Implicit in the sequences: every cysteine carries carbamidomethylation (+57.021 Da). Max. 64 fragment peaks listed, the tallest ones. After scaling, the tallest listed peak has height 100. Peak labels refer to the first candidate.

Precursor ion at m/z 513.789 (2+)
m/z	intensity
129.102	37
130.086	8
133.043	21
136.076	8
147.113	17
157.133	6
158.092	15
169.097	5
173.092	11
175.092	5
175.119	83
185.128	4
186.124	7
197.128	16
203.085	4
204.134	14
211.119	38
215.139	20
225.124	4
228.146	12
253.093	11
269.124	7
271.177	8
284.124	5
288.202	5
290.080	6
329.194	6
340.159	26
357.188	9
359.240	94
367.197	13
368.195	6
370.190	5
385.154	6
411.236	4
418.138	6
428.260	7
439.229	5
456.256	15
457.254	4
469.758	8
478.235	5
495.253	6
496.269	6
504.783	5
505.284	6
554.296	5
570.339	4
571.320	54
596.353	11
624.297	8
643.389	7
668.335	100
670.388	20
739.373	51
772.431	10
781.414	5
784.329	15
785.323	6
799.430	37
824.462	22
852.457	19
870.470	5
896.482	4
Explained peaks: 175.119 = y1, 288.202 = y2, 359.240 = y3, 571.320 = y5, 670.388 = y6, 799.430 = y7, 228.146 = b2, 357.188 = b3, 456.256 = b4, 668.335 = b6, 739.373 = b7, 370.190 = b7^2, 852.457 = b8, 158.092 = y1-NH3, 271.177 = y2-NH3, 554.296 = y5-NH3, 781.414 = y7-H2O, 469.758 = y8-NH3^2, 211.119 = b2-NH3, 340.159 = b3-NH3, 439.229 = b4-NH3, 329.194 = a3, 428.260 = a4, 824.462 = a8, 504.783 = precursor-H2O^2, 157.133 = int(AI-CO), 185.128 = int(AI), 197.128 = int(VP), 284.124 = int(PDA), 505.284 = precursor-H2O^2 isotope
Sequences that fit:
1) AREVPDAIR [very strong]
Mods: none
Molecular formula: C43H75N15O14
Theoretical neutral mass: 1025.5618 Da
Share of listed intensity explained: 69%
Backbone bonds with an ion: 6 of 8
Protein's organism: Fervidobacterium pennivorans
Neutral mass: 1025.563 Da
Stretches of unproven order: A1-R2, P5-D6
Likely co-fragmented peptide: ELCEQYGK (2+), giving 147.113 = y1, 204.134 = y2, 367.197 = y3, 495.253 = y4, 624.297 = y5, 784.329 = y6

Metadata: The sample under study is from Fervidobacterium pennivorans DSM 9078. Sample conditions: strain: DSM 9078; genome: CP003260. The digest was prepared with trypsin. For these measurements the instrument was Orbitrap Exploris 480.